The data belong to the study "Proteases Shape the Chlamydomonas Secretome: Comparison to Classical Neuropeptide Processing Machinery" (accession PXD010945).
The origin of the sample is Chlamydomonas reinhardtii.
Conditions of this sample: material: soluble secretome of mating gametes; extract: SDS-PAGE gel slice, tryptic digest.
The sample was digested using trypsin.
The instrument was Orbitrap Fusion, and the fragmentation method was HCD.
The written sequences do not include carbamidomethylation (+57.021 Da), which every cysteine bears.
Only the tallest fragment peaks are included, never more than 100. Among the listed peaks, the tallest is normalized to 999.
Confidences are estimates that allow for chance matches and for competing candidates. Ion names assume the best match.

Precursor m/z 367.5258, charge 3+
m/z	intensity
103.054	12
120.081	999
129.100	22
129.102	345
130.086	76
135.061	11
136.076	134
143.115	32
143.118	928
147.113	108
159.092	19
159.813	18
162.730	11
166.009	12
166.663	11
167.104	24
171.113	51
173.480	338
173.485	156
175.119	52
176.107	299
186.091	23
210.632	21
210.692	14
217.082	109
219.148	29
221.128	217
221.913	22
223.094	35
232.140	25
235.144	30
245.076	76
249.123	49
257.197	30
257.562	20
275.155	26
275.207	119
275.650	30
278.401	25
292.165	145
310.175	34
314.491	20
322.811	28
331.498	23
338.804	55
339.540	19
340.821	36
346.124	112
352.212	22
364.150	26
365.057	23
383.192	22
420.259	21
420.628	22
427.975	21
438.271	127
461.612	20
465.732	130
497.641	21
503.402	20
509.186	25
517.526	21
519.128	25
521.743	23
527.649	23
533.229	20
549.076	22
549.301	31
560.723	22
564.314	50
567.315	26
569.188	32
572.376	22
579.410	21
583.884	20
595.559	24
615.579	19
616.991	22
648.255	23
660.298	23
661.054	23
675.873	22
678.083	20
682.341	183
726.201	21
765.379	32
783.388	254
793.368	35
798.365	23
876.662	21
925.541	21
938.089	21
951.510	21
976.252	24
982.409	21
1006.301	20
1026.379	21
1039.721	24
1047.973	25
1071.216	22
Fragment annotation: y1 +K at 147.113, y2 +K at 275.207, y3 +Y at 438.271, y4 +E at 567.315, y5 +D at 682.341, y6 +T at 783.388, y7 2+ +F at 465.732, b2 +GI at 171.113, y1-H2O at 129.102, y1-NH3 at 130.086, y2-H2O at 257.197, y3-H2O at 420.259, y4-H2O at 549.301, y4-H2O 2+ at 275.155, y4-NH3 2+ at 275.650, y6-H2O at 765.379, y6-H2O 2+ at 383.192, a2 at 143.118, internal TD at 217.082, internal FT-CO at 221.128, internal DE at 245.076, internal FT at 249.123, internal YK at 292.165, internal TDE at 346.124, internal FTD at 364.150, internal TDEY at 509.186, Imm-F at 120.081, Imm-Y at 136.076
Suggested sequence: GIFTDEYKK
P(correct): 0.99
Other contenders: none
Elemental formula: C51H77N11O16
Theoretical neutral mass: 1099.5550 Da
Precursor error: +0.5 ppm
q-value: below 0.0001
Protein: Uncharacterized protein (CHLRE_06g262850v5, A8HX77)
Residues: 31-39
Species: Chlamydomonas reinhardtii
Order not fixed by the main ion series: G1-I2